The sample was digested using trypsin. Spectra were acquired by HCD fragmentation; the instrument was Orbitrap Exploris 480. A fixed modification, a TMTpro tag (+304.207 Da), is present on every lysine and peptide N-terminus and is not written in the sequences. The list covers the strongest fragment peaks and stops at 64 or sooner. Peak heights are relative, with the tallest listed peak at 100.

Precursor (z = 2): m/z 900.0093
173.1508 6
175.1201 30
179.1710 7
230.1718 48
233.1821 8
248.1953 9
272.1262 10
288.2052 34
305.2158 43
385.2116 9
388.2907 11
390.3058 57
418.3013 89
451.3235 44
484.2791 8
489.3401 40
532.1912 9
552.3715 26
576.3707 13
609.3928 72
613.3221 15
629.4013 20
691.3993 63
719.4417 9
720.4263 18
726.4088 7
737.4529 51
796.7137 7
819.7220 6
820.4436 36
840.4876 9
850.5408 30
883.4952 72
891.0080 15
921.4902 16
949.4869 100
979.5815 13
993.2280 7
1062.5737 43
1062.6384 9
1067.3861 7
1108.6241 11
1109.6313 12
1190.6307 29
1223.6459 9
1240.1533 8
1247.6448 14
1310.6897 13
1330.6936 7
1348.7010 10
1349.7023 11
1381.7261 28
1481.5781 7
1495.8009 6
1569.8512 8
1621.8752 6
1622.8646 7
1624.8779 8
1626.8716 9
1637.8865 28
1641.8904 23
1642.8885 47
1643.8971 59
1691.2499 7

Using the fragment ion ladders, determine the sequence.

Precursor m/z 900.0093, charge 2+, neutral mass 1798.004 Da.

Reading the y ions from the C-terminus, with water plus a proton (19.018) as the start:
y1 451.3235: +432.3057 = K(+304.21)
y2 552.3715: +101.0480 = T
y3 609.3928: +57.0213 = G
y4 737.4529: +128.0601 = Q
y5 850.5408: +113.0879 = L/I
y6 979.5815: +129.0407 = E
y7 1108.6241: +129.0426 = E
y8 1223.6459: +115.0218 = D
y9 1310.6897: +87.0438 = S
y10 1381.7261: +71.0364 = A
MH+ - last y ion: 417.29 = L/I with the terminal +304.21

b series, reading in from the N-terminus, initial value a proton (1.007):
b1 418.3013: +417.2940 = L/I with the terminal +304.21
b2 489.3401: +71.0388 = A
b3 576.3707: +87.0306 = S
b4 691.3993: +115.0286 = D
b5 820.4436: +129.0443 = E
b6 949.4869: +129.0433 = E
b7 1062.5737: +113.0868 = L/I
b8 1190.6307: +128.0570 = Q
b9 1247.6448: +57.0141 = G
b10 1348.7010: +101.0562 = T
MH+ - H2O - last b ion: 432.30 = K(+304.21)

The peptide IASDEEIQGTK is the match, with a theoretical mass of 1797.997 Da. Note that the steps do not separate L from I.

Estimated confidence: almost certain, 99%
Interpreted peaks: 451.3235 (y1 +K), 552.3715 (y2 +T), 609.3928 (y3 +G), 737.4529 (y4 +Q), 850.5408 (y5 +I), 979.5815 (y6 +E), 1108.6241 (y7 +E), 1223.6459 (y8 +D), 1310.6897 (y9 +S), 1381.7261 (y10 +A), 418.3013 (b1 +I), 489.3401 (b2 +A), 576.3707 (b3 +S), 691.3993 (b4 +D), 820.4436 (b5 +E), 949.4869 (b6 +E), 1062.5737 (b7 +I), 1190.6307 (b8 +Q), 1247.6448 (b9 +G), 1348.7010 (b10 +T), 719.4417 (y4-H2O), 720.4263 (y4-NH3), 1330.6936 (b10-H2O), 390.3058 (a1), 921.4902 (a6), 891.0080 (p-H2O 2+), 305.2158 (tag ion), 1109.6313 (y7 isotope), 1349.7023 (b10 isotope)